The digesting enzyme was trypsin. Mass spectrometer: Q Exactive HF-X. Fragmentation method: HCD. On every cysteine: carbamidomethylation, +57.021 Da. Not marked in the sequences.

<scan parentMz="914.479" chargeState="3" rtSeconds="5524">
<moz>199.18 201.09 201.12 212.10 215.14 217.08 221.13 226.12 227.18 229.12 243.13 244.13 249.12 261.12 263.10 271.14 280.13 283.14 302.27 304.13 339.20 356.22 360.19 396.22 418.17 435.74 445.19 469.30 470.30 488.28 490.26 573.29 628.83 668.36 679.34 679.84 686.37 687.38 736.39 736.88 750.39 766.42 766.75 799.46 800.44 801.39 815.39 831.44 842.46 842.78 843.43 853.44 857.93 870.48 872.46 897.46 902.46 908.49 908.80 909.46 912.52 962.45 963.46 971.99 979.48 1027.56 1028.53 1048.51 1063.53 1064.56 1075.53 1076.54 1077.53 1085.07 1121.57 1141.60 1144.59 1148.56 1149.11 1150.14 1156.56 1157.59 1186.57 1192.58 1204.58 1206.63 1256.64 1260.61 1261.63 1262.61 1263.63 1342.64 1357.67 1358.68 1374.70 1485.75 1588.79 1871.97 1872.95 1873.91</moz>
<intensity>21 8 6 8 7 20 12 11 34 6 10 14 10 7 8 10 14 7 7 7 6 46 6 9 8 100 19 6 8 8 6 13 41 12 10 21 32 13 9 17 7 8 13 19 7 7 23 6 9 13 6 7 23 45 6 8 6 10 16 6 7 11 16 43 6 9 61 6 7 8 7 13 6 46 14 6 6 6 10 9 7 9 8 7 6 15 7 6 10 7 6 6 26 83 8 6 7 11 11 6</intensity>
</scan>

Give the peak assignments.
870.48 = y7, 435.74 = y7²⁺, 628.83 = y11²⁺, 736.88 = y13²⁺ +TD, 801.39 = y14²⁺ +E, 857.93 = y15²⁺ +L, 971.99 = y17²⁺ +ID, 1028.53 = y18²⁺ +I, 1085.07 = y19²⁺ +L, 1149.11 = y20²⁺ +K, 1206.63 = y21²⁺ +D, 842.46 = y22³⁺ +L, 217.08 = b2 +TD, 445.19 = b4 +LD, 573.29 = b5 +K, 686.37 = b6 +L, 799.46 = b7 +I, 1027.56 = b9 +ID, 1485.75 = b13, 1871.97 = b17, 853.44 = y7-NH3, 1076.54 = y19-NH3²⁺, 668.36 = b6-H2O, 908.49 = p-H2O³⁺, 908.80 = p-NH3³⁺, 201.09 = int. EA, 201.12 = int. DL-CO, 215.14 = int. TL, 229.12 = int. DL, 243.13 = int. LE, 244.13 = int. DK, 470.30 = int. LDKL

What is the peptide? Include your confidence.
TDLDKLIIDLETDGTLDPEEAIRR
Reliability: near certain, 99%
Apparently also in the isolation window: ILELPGGALFPDDLAER/2 at m/z 913.49, with 227.18 = b2, 356.22 = b3, 469.30 = b4, 488.28 = y4, 815.39 = y7, 962.45 = y8, 1260.61 = y12, 1357.67 = y13